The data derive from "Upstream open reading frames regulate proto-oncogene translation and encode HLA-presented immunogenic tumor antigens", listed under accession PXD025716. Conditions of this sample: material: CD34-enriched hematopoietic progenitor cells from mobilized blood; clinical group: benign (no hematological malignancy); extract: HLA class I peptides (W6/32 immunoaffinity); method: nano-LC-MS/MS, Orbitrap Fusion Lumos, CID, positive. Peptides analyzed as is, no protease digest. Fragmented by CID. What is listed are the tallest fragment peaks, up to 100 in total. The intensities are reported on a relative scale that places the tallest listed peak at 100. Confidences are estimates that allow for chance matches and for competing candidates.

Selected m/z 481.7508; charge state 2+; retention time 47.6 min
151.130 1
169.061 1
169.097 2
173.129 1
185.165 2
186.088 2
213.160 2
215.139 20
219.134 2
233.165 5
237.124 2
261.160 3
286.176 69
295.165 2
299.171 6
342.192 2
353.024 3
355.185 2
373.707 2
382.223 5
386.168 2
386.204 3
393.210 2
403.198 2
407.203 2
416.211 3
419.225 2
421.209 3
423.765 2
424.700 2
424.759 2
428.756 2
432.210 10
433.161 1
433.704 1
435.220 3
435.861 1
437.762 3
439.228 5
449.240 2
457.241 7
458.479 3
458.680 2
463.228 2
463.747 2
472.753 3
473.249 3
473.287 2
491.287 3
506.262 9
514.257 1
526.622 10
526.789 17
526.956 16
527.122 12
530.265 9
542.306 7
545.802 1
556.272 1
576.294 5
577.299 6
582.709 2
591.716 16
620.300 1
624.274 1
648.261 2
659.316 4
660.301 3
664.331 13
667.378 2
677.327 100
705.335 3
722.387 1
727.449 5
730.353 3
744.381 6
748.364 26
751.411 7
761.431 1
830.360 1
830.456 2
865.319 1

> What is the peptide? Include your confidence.
GQISAGYAPV
Certainty: almost certain, 99%

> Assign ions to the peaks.
215.139 y2, 286.176 y3, 449.240 y4, 506.262 y5, 577.299 y6, 664.331 y7, 186.088 b2, 299.171 b3, 386.204 b4, 457.241 b5, 677.327 b7, 748.364 b8, 169.061 b2-NH3, 439.228 b5-H2O, 659.316 b7-H2O, 660.301 b7-NH3, 730.353 b8-H2O, 169.097 int(AP)

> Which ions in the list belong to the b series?
b2, b3, b4, b5, b7 and b8.

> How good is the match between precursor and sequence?
The error is +0.2 ppm relative to the theoretical m/z of 481.7507.

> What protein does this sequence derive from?
Elongation factor 1-alpha 1 (EEF1A1, P68104), residues 351 to 360; number of other genes with the same peptide: 1.